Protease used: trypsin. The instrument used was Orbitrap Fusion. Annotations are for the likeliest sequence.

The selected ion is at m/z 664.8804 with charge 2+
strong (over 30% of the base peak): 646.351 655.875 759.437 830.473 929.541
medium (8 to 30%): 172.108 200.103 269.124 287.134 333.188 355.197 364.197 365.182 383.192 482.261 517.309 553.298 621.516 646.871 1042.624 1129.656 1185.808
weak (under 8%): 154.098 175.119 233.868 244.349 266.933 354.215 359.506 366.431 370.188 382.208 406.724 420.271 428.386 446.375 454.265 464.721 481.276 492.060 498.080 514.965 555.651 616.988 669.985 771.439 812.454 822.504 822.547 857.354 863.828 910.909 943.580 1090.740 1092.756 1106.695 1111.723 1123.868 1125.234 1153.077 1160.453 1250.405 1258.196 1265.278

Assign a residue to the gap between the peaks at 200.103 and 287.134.
Measured gap 87.031 versus residue mass 87.032: a match to serine (S).

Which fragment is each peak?
y1 +R (175.119), y3 +AS (333.188), y5 +AL (517.309), y6 +E (646.351), y7 +L (759.437), y8 +A (830.473), y9 +V (929.541), y10 +L (1042.624), y11 +S (1129.656), b2 +QA (200.103), b3 +S (287.134), b8 (812.454), b3-18 (269.124), b4-18 (382.208), b4-17 (383.192), b5-18 (481.276), b5-17 (482.261), b6-17 (553.298), a2 (172.108), precursor-18^2+ (655.875)

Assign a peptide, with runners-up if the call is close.
QASLVALEALASR (confidence 99%)

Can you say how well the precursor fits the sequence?
Calculated m/z 664.8803 implies an error of +0.2 ppm.

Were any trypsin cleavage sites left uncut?
None present.